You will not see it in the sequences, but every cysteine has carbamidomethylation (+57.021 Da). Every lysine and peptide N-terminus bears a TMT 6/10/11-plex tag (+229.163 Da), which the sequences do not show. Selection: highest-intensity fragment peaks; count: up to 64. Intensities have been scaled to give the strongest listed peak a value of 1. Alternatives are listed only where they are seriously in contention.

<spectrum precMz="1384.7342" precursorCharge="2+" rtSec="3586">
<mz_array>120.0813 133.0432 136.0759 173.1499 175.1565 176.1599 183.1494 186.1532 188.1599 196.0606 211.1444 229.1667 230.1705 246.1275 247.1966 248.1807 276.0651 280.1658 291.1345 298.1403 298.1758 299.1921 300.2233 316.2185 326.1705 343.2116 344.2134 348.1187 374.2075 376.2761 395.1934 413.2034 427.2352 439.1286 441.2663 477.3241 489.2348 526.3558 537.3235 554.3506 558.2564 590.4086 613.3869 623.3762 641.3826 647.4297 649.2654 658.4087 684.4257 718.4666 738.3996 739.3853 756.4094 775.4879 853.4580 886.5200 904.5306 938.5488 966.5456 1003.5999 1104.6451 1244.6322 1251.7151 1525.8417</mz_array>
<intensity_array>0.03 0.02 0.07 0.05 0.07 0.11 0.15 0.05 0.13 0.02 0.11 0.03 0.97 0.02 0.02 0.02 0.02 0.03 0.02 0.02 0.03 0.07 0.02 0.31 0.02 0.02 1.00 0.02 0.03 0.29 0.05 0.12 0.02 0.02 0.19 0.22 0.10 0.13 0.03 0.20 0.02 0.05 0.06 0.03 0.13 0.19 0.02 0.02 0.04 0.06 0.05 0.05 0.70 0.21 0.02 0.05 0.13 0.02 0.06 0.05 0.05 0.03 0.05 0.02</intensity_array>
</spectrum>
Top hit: NPLSDPLYDCIFTVEGAGLTK (99%)
Chemical formula: C119[13C]8H200N26[15N]2O38S | Calculated monoisotopic mass: 2767.4508 Da | Error: +1.1 ppm | Cleavages seen: 18 of 20 | Protein match: Protein-glutamine gamma-glutamyltransferase 2 (Tgm2, P21981) | Protein positions: 610-630 | Protein's organism: Mus musculus | Residues the ladder does not order: Y8-D9, C10-I11
Annotated peaks: 344.21 b1, 230.17 intact tag, 756.41 b5, 316.22 a1, 376.28 y1, 477.32 y2, 775.49 y6, 554.35 b3, 441.27 b2, 647.43 y4, 183.15 int. PL-CO, 526.36 a3, 641.38 b4, 904.53 y7, 413.20 int. PLSD, 211.14 int. PL, 489.23 int. DPLY, 136.08 immonium Y, 966.55 b7, 718.47 y5, 613.39 a4, 739.39 b5-NH3, 1003.60 y8, 738.40 b5-H2O, 590.41 y3, 1251.72 y10, 886.52 y7-H2O, 1104.65 y9, 120.08 immonium F, 298.18 int. PLS, 374.21 int. PLY, 623.38 b4-H2O, 537.32 b3-NH3, 1244.63 b9, 280.17 int. PLS-H2O, 276.07 int. DC, 853.46 b6, 938.55 a7, 439.13 int. YDC, 326.17 int. DPL, 649.27 int. PLYDC, 133.04 immonium C(cam)

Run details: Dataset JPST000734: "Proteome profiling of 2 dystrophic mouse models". The biological source of the sample is Mus musculus. Experimental condition: strain: C57BL/6 background; material: tibialis anterior muscle; health: mixed: healthy and Duchenne muscular dystrophy models; multiplexed genotypes: wild type, mdx, mdx52 (3 mice each); fraction: IEF fraction 18. The digestion used trypsin. For these measurements the instrument was Q Exactive and fragmentation was done by HCD.